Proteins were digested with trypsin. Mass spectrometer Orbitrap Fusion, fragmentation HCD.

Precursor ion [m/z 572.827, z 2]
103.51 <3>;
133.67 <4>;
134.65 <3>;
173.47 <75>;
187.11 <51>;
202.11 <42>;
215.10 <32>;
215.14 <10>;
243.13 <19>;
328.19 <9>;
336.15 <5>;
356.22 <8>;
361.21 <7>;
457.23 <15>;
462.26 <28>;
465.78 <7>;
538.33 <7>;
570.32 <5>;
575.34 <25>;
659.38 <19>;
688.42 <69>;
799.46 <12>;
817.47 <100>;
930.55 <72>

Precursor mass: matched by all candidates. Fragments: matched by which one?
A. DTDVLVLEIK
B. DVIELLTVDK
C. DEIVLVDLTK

Candidate B: DVIELLTVDK.

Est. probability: 0.99
Explained peaks:
| m/z | ion |
|---|---|
| 361.21 | y(3) +VDK |
| 462.26 | y(4) +T |
| 575.34 | y(5) +L |
| 688.42 | y(6) +L |
| 817.47 | y(7) +E |
| 930.55 | y(8) +I |
| 465.78 | y(8)++ |
| 215.10 | b(2) +DV |
| 328.19 | b(3) +I |
| 457.23 | b(4) +E |
| 570.32 | b(5) +L |
| 799.46 | y(7)-H2O |
| 187.11 | a(2) |
| 215.14 | LT internal |
| 243.13 | IE internal |
| 356.22 | IEL internal |